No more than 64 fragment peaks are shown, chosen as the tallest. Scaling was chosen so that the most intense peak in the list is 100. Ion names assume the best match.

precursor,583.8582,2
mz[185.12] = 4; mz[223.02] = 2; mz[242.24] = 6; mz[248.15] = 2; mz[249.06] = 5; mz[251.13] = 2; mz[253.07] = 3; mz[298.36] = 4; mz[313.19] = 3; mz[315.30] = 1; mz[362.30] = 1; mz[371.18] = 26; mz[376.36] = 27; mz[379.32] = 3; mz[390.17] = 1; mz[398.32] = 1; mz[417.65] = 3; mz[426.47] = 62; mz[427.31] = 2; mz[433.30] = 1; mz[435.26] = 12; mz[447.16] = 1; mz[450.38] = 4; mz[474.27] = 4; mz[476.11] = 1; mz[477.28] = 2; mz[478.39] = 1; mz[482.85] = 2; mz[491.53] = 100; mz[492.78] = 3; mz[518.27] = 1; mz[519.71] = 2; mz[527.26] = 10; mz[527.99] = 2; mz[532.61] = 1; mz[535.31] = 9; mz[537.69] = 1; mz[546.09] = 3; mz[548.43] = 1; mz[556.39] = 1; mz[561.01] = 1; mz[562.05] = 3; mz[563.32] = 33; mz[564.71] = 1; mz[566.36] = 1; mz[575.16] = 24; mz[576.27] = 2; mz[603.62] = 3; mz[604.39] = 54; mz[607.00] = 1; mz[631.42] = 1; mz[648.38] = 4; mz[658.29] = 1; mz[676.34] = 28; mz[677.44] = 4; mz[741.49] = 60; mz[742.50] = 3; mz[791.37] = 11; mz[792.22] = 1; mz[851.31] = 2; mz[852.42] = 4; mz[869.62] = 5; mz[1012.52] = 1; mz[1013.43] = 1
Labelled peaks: 376.36 is y1, 491.53 is y2, 604.39 is y3, 741.49 is y4, 371.18 is y4++, 869.62 is y5, 435.26 is y5++, 527.26 is y7++, 185.12 is b2, 298.36 is b3, 563.32 is b5, 676.34 is b6, 791.37 is b7, 474.27 is y2-NH3, 852.42 is y5-NH3, 535.31 is a5, 648.38 is a6, 426.47 is b4 or y5-H2O++, 575.16 is precursor-H2O++, 677.44 is b6 M+1, 742.50 is y4 M+1, 792.22 is b7 M+1
First choice: IAIQHLDK(tmt), 0.99
Precursor error: -0.3 ppm | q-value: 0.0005 | Protein: T-complex protein 1 subunit epsilon (Cct5, P80316) | Measured neutral mass: 1165.702 Da | Stretches of unproven order: none

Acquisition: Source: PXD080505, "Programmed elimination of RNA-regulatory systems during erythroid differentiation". The study covers Homo sapiens and Mus musculus. Conditions of this sample: material: sorted blood reticulocytes; method: TMT multiplexed, SPS-MS3 with FAIMS; fraction: BPRP fraction 01. Cleaved with trypsin. Peptide fragmentation: CID. Fragment tolerance: 0.5 m/z.